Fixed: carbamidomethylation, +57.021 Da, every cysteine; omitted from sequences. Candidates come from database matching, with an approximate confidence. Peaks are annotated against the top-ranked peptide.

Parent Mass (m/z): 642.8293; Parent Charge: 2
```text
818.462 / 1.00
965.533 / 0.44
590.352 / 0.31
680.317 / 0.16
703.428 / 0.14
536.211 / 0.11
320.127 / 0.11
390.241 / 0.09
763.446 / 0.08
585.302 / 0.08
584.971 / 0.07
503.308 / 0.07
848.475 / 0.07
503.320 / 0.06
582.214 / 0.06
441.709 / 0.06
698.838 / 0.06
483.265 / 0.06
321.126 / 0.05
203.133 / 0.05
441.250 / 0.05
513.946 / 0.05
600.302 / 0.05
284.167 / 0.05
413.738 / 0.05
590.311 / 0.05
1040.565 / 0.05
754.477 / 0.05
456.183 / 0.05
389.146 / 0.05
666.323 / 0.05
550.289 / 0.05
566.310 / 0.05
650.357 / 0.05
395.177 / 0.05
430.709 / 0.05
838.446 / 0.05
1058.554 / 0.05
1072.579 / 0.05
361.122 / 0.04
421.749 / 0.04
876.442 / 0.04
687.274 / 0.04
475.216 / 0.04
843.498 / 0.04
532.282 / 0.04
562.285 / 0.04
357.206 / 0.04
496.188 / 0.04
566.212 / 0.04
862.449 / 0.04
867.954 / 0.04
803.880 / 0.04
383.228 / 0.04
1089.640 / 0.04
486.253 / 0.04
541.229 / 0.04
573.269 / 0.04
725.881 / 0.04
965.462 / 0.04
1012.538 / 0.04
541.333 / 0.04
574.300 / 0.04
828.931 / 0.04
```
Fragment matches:
mz,ion
390.241,y4
503.320,y5
590.352,y6
703.428,y7
818.462,y8
965.533,y9
483.265,y9++
320.127,b3
582.214,b5
Shortlist:
#1 DGFFDLSIGVSK (confidence 0.99)
Modifications: none
Elemental formula: C59H89N13O19
Error: +3.3 ppm
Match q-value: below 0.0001
Neutral mass: 1283.644 Da
Residues the ladder does not order: D1-F3, G9-K12

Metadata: The sample was prepared from Flavobacterium johnsoniae. The sample: medium: CYE medium. Cleavage enzyme: trypsin. Instrument: timsTOF Pro.